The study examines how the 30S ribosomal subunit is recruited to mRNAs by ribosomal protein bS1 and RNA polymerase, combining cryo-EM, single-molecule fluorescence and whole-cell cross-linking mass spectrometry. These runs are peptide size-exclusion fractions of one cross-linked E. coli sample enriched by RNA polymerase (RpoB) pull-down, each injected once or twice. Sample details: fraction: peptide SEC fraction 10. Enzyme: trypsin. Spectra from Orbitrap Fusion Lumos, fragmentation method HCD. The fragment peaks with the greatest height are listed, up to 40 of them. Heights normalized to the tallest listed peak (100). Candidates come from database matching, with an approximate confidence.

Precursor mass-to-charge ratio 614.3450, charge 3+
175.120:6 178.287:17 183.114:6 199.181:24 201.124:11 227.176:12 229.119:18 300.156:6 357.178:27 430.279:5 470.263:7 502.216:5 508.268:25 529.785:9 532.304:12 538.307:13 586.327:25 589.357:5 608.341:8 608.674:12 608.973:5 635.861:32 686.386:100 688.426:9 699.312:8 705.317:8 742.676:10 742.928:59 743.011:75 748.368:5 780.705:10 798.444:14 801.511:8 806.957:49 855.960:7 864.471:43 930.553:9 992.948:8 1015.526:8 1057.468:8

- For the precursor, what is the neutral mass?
  The expression (m/z − 1.00728) × 3 evaluates to 1840.013 Da.

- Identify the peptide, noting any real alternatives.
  {"LDQLTVIELDRDLAAR": 0.99}

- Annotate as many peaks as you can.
  y1 175.120, y4 430.279, y9++ 529.785, y10++ 586.327, y11++ 635.861, y12++ 686.386, y13++ 742.928, y14++ 806.957, y14+++ 538.307, y15++ 864.471, b2 229.119, b3 357.178, b4 470.263, b14++ 798.444, y15-NH3++ 855.960, a2 201.124, prec-H2O+++ 608.341, prec-NH3+++ 608.674, int(DLA) 300.156